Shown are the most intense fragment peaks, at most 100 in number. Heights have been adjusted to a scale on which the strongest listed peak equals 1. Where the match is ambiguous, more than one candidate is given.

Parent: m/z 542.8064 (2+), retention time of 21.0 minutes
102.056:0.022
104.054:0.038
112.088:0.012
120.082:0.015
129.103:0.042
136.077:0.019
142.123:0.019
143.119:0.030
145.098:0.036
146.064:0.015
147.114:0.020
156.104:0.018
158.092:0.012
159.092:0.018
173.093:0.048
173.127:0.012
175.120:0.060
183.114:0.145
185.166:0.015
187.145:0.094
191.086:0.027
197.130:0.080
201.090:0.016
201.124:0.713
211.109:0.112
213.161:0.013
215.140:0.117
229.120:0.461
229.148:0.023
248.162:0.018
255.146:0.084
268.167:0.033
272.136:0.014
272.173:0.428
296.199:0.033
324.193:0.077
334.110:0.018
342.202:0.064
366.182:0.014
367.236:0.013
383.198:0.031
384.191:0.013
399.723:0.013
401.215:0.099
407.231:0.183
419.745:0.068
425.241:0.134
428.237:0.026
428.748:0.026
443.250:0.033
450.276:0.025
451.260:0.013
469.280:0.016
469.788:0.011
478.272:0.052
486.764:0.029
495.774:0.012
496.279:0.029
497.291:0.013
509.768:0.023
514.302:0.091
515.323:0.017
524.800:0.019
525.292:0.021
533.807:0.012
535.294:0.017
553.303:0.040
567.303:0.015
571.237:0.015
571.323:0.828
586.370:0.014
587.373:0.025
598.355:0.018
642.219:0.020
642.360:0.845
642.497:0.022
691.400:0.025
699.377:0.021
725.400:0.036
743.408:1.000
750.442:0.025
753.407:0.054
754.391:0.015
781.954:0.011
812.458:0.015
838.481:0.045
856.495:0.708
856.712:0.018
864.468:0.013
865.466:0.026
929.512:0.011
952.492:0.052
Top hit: EVLTAGLEPR [99%]
Modifications: none | Chemical formula: C47H81N13O16 | Precursor mass error: +5.4 ppm | Protein match: ABC transporter ATP-binding protein (C3Y92_11285, A0A4P6HKW6) | Measured neutral mass: 1083.598 Da | Stretches of unproven order: E1-V2
Peak annotations:
175.120	y1+
272.173	y2+
401.215	y3+
514.302	y4+
571.323	y5+
642.360	y6+
743.408	y7+
856.495	y8+
428.748	y8++
229.120	b2+
342.202	b3+
443.250	b4+
158.092	y1-NH3+
255.146	y2-NH3+
384.191	y3-NH3+
725.400	y7-H2O+
838.481	y8-H2O+
419.745	y8-H2O++
469.280	y9-H2O++
211.109	b2-H2O+
324.193	b3-H2O+
425.241	b4-H2O+
496.279	b5-H2O+
553.303	b6-H2O+
102.056	a1+
201.124	a2+
533.807	p-H2O++
145.098	internal-TA-CO
173.093	internal-TA
185.166	internal-VL-CO
187.145	internal-LT-CO
197.130	internal-LT-H2O
213.161	internal-VL
215.140	internal-LT
112.088	immonium R-NH3

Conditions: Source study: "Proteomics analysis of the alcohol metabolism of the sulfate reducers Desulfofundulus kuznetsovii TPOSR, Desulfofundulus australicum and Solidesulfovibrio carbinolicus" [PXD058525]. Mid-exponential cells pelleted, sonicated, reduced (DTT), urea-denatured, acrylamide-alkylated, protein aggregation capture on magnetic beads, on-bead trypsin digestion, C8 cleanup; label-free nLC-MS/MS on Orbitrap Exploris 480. Experimental condition: material: cells; genotype: wild type; treatment: electron donor: ethanol; dose: 20 mM; medium: sulfate basal medium with cobalt and vitamin B12; time: mid-exponential phase. The peptides come from proteins digested with trypsin. MS2 spectra: HCD, acquired on Orbitrap Exploris 480.